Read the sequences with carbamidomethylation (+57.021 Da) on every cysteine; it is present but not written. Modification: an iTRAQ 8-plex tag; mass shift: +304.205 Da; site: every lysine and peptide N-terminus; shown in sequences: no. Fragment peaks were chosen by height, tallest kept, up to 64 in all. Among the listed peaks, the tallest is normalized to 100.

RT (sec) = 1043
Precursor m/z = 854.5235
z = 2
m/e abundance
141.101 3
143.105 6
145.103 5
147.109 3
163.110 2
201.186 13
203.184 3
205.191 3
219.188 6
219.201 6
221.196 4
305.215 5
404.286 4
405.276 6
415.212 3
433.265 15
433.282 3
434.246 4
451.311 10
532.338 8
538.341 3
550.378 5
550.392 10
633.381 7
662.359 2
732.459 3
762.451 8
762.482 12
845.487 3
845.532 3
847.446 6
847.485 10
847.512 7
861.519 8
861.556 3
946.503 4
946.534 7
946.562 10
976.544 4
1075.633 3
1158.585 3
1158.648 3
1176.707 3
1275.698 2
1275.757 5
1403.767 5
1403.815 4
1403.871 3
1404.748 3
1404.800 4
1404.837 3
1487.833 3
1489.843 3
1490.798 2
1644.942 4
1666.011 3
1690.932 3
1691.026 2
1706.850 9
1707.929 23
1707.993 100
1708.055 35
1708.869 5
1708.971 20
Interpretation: QVTVDVPDVK (confidence 99%)
Modifications: only the fixed ones | Elemental formula: C62[13C]14H130N18[15N]2O23 | Calculated mass: 1707.0028 Da | Precursor mass error: +17.3 ppm | Explained intensity: 25% | Cleavages seen: 8 of 9 | Organism: Arachis hypogaea | Residues whose order the peaks leave open: P7-D8
Assignments: tag ion at 305.215 | a1 at 405.276 | b1 at 433.265 | y1 at 451.311 | b2 at 532.338 | y2 at 550.392 | b3 at 633.381 | b4 at 732.459 | y4 at 762.482 | p-H2O^2 at 845.487 | b5 at 847.485 | y5 at 861.519 | b6 at 946.562 | y6 at 976.544 | y7 at 1075.633 | b8 at 1158.648 | y9 at 1275.757

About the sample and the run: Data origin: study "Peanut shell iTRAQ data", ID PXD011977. The sample analysed here came from Arachis hypogaea. Conditions of this sample: run type: fraction series; material: shell; extract: high-pH reversed-phase peptide fraction; itraq channels: mixed treatment conditions. Peptides were generated by digestion with trypsin. The instrument was TripleTOF 5600.